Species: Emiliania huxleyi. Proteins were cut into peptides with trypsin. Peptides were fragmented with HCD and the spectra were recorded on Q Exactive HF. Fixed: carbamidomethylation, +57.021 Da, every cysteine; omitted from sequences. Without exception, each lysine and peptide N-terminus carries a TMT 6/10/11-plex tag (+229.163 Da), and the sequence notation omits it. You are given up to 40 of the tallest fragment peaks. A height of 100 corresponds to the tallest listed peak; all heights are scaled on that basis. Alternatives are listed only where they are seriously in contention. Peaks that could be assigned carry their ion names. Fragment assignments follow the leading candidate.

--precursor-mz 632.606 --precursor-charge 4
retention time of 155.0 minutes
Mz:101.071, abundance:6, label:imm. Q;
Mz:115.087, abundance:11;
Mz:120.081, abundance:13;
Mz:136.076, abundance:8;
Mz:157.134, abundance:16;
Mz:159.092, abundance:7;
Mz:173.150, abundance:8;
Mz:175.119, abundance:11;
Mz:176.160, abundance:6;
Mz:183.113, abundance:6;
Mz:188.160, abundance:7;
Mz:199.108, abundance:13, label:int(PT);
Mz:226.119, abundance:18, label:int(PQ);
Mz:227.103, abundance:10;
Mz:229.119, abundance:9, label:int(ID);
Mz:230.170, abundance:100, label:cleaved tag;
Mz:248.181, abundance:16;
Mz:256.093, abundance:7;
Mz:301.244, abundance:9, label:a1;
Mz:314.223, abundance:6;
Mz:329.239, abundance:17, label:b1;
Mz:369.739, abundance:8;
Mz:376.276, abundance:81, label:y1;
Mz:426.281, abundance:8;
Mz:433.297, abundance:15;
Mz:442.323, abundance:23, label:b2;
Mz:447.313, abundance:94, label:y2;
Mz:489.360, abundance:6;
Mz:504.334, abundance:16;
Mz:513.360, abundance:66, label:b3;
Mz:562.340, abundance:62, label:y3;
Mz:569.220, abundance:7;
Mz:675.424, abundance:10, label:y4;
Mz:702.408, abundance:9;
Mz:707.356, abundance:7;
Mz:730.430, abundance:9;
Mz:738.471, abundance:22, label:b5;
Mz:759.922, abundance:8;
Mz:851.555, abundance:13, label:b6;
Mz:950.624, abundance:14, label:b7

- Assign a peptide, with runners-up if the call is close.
  VLAPQLVGM[Oxidation]DPTDQAAIDAK
Probability correct: 90%

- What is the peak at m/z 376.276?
  What appears at m/z 376.276 is y1, namely the last residue (K), charge 1+.

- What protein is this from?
  phosphopyruvate hydratase (EMIHUDRAFT_465926, R1D5G4), residues 108 to 127 (shared; other genes: 1).